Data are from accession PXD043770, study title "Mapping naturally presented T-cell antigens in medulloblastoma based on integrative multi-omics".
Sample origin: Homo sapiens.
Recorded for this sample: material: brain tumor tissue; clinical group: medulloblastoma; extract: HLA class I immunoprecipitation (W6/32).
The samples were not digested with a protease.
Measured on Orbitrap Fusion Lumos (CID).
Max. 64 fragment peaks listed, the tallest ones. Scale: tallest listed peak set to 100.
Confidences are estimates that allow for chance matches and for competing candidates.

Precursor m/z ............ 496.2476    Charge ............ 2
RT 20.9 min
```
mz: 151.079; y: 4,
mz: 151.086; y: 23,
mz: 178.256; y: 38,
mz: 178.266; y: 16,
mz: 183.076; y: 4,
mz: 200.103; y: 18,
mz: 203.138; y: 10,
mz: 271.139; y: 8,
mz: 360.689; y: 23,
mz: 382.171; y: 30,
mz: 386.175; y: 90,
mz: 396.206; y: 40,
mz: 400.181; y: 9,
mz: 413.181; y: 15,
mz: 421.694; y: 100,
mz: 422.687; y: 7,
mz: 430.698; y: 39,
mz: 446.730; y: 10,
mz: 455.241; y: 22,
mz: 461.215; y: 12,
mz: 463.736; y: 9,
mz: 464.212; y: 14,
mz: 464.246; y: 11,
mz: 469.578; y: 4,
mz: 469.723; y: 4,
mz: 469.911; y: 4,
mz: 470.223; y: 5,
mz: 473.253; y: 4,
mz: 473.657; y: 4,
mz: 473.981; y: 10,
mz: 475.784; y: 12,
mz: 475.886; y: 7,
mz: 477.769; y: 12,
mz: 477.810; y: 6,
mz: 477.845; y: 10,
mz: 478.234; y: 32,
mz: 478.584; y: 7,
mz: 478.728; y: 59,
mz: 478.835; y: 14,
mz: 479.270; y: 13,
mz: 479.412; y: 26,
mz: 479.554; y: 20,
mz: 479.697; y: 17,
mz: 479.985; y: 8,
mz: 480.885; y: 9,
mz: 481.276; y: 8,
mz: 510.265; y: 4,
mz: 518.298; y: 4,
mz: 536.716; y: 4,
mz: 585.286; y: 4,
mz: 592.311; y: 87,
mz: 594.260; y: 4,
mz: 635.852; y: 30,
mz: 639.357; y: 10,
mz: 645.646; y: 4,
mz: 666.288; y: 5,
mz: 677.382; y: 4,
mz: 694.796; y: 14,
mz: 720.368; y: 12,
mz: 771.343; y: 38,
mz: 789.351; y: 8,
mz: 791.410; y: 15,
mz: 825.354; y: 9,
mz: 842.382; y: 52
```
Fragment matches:
m/z 183.076: b2-H2O
m/z 200.103: int(AQ)
m/z 203.138: y2
m/z 271.139: int(AAQ)
m/z 360.689: y6^2
m/z 382.171: b4-H2O
m/z 386.175: b7-H2O^2
m/z 396.206: y7^2
m/z 400.181: b4
m/z 421.694: b8-H2O^2
m/z 430.698: b8^2
m/z 461.215: int(KNM(+15.99)A)
m/z 464.212: y4
m/z 464.246: precursor-CH4SO^2
m/z 510.265: b5-H2O
m/z 592.311: y5
m/z 720.368: y6
m/z 771.343: b7-H2O
m/z 789.351: b7
m/z 791.410: y7
m/z 842.382: b8-H2O
Sequence: EAAQKNM(+15.99)AL 99%
Modified residues: oxidation on M7; Chemical formula: C40H70N12O15S; Error: +0.2 ppm; Cleavages seen: 6 of 8; Source protein: Myosin-9 (MYH9, P35579); Taxon: Homo sapiens; Measured neutral mass: 990.481 Da; Stretches of unproven order: E1-A2, N6-M7